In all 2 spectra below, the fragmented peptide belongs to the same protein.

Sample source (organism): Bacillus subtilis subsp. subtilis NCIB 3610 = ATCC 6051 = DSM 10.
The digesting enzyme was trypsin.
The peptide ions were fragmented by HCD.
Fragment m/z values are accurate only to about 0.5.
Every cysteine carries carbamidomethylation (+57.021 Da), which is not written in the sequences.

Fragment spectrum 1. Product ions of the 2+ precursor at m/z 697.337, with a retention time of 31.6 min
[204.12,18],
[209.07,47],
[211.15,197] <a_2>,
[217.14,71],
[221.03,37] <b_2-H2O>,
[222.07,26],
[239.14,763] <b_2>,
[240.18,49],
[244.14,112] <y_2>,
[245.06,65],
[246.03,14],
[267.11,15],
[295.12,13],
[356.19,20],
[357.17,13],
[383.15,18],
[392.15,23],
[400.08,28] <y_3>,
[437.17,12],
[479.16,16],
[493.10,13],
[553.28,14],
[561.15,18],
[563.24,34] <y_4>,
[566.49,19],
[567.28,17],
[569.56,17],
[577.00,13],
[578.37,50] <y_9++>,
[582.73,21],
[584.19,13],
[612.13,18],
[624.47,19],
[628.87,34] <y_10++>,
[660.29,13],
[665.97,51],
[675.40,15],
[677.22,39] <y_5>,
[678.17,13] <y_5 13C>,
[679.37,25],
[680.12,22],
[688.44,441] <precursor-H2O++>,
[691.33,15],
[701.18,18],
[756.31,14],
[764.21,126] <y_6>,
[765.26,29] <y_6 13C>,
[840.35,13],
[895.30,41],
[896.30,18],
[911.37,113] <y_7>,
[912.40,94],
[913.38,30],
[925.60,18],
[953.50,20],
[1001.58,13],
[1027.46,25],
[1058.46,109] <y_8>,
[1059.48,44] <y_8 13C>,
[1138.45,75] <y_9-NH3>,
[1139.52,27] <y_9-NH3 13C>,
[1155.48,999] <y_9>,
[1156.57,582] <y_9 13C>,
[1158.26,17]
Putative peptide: HTPFFSNYRPQ
Match confidence: very high, 99%

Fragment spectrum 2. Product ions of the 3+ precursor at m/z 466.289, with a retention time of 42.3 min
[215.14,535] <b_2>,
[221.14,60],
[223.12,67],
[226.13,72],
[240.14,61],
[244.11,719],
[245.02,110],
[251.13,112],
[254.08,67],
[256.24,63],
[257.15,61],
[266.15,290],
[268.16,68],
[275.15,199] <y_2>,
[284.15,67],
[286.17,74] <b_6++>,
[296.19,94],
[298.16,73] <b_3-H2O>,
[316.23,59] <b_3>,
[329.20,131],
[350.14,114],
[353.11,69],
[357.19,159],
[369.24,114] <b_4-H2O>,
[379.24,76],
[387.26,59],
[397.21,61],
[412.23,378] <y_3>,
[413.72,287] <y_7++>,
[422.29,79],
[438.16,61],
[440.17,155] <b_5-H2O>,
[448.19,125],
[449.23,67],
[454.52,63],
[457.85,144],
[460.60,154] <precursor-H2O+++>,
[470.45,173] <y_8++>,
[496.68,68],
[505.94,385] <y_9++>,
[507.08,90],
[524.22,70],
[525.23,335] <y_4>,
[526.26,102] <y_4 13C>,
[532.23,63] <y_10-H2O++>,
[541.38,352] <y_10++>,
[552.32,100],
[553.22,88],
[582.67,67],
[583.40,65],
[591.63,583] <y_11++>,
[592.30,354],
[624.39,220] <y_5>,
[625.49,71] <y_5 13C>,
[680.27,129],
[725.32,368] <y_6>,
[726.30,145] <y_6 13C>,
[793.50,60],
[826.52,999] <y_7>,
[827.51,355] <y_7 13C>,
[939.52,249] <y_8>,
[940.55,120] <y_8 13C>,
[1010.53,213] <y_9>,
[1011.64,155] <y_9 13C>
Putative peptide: TLTAAITTVLHKK
Match confidence: very high, 99%

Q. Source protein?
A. Elongation factor Tu (tuf, P33166).

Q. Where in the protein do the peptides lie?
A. TLTAAITTVLHKK (27-39), HTPFFSNYRPQ (322-332).

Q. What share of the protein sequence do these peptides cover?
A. 24 of 396 amino acid residues (6%).